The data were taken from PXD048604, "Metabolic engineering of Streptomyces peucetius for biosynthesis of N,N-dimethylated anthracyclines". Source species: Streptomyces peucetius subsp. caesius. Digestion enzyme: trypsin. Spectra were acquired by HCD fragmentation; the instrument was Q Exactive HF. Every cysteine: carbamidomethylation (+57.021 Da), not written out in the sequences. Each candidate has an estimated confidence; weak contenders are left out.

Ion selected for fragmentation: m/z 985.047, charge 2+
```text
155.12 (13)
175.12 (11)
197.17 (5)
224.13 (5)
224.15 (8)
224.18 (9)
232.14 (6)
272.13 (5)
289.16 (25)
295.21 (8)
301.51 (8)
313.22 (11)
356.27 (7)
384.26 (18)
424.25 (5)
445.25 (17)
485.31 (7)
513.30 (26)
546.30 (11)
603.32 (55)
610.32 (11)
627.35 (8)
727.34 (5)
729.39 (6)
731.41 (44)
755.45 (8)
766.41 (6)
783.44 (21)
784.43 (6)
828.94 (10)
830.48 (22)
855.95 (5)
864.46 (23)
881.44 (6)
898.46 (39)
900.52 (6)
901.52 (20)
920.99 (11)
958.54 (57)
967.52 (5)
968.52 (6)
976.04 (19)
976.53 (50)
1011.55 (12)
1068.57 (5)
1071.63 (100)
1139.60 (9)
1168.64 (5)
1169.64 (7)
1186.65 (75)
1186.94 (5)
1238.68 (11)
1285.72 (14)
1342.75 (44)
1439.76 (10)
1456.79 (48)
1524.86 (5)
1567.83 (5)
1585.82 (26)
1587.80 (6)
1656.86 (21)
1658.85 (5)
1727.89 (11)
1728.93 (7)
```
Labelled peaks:
| m/z | ion |
|---|---|
| 175.12 | y1 |
| 232.14 | y2 |
| 289.16 | y3 |
| 445.25 | y5 |
| 546.30 | y6 |
| 603.32 | y7 |
| 731.41 | y8 |
| 830.48 | y9 |
| 901.52 | y10 |
| 958.54 | y11 |
| 1071.63 | y12 |
| 1186.65 | y13 |
| 1285.72 | y14 |
| 1342.75 | y15 |
| 1456.79 | y16 |
| 1585.82 | y17 |
| 1656.86 | y18 |
| 828.94 | y18++ |
| 1727.89 | y19 |
| 864.46 | y19++ |
| 920.99 | y20++ |
| 313.22 | b3 |
| 384.26 | b4 |
| 513.30 | b5 |
| 627.35 | b6 |
| 783.44 | b8 |
| 898.46 | b9 |
| 1011.55 | b10 |
| 1068.57 | b11 |
| 1139.60 | b12 |
| 1238.68 | b13 |
| 1524.86 | b16 |
| 1168.64 | y13-H2O |
| 1169.64 | y13-NH3 |
| 1439.76 | y16-NH3 |
| 1567.83 | y17-H2O |
| 855.95 | y19-NH3++ |
| 224.18 | b2-H2O |
| 295.21 | b3-H2O |
| 610.32 | b6-NH3 |
| 766.41 | b8-NH3 |
| 881.44 | b9-NH3 |
| 356.27 | a4 |
| 485.31 | a5 |
| 755.45 | a8 |
| 976.04 | p-H2O++ |
| 976.53 | p-NH3++ |
Interpretation: KLAAENGVDLGAVKGTGVGGR
Certainty: near certain
Modifications: none
Molecular formula: C83H145N27O28
Theoretical neutral mass: 1968.0752 Da
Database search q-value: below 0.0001